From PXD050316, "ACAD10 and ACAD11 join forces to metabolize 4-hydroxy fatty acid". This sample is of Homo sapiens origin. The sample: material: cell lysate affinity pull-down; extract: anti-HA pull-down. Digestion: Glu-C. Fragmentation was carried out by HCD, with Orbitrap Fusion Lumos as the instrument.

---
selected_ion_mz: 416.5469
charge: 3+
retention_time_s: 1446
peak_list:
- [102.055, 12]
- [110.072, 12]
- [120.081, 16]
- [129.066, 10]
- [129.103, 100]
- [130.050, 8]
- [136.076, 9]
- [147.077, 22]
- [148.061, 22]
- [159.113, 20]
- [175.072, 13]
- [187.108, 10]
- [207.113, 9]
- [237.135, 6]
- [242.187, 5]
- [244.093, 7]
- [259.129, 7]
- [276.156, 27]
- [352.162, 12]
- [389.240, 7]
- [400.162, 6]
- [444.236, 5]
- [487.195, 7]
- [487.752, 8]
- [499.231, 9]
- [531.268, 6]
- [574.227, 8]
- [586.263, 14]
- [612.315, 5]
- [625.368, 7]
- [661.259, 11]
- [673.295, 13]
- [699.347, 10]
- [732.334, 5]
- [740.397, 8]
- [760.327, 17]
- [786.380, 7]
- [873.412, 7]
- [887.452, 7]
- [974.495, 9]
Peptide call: VSSSFDHVIKE
Confidence in the match: confident
Molecular formula: C55H86N14O19; Calculated mass: 1246.6194 Da; Precursor mass error: -0.4 ppm; Backbone bonds with an ion: 9 of 10; From protein: Mitochondrial carrier homolog 2 (MTCH2, Q9Y6C9); Protein positions: 113-123; Stretches of unproven order: V1-S2
Fragment assignments: immonium E = 102.055, immonium H = 110.072, immonium F = 120.081, y1-H2O = 130.050, y1 = 148.061, a2 = 159.113, b2 = 187.108, y2-NH3 = 259.129, y2 = 276.156, DHV internal = 352.162, y3 = 389.240, FDH internal = 400.162, y7(2+) = 444.236, SFDH internal = 487.195, y8(2+) = 487.752, FDHV internal = 499.231, y9(2+) = 531.268, y5 = 625.368, a7 = 732.334, y6 = 740.397, b7 = 760.327, y8 = 974.495